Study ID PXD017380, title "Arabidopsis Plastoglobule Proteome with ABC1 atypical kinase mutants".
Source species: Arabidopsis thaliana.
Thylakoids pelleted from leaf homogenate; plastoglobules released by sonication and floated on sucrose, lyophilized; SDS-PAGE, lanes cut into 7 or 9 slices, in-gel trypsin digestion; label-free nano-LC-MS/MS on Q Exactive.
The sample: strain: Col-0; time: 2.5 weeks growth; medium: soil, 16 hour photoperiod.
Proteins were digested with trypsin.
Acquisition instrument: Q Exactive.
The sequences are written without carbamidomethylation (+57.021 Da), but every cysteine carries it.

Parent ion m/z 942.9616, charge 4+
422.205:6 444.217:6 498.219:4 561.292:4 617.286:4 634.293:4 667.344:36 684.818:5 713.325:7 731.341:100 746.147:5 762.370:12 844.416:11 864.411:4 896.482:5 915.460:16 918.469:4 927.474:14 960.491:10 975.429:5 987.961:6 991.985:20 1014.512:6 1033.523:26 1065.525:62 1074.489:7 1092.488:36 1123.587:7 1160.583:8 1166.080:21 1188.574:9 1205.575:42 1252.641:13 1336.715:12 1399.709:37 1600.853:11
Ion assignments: y4+ = 422.205, y6+ = 634.293, y7-CH4SO+ = 667.344, y7-H2O+ = 713.325, y7+ = 731.341, b7+ = 762.370, y8+ = 844.416, y9+ = 915.460, y17-H2O++ = 918.469, y17++ = 927.474, y18++ = 991.985, y10+ = 1014.512, y19-CH4SO++ = 1033.523, y19++ = 1065.525, b11-H2O+ = 1074.489, b11+ = 1092.488, b12+ = 1205.575
Suggested sequence: FVEGDTITGGDLYATVFENTLM(ox)NHLVALPPDAM(ox)GK, 90%
Calculated monoisotopic mass: 3767.8063 Da; Error: +2.9 ppm; Intensity explained: 70%; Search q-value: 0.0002; Protein: V-type proton ATPase catalytic subunit A (VHA-A, O23654); Species: Arabidopsis thaliana; Neutral mass: 3767.817 Da; Order not shown by the fragments: F1-I7, T8-D11, Y13-V16, N19-L25, P30-D31, A32-K35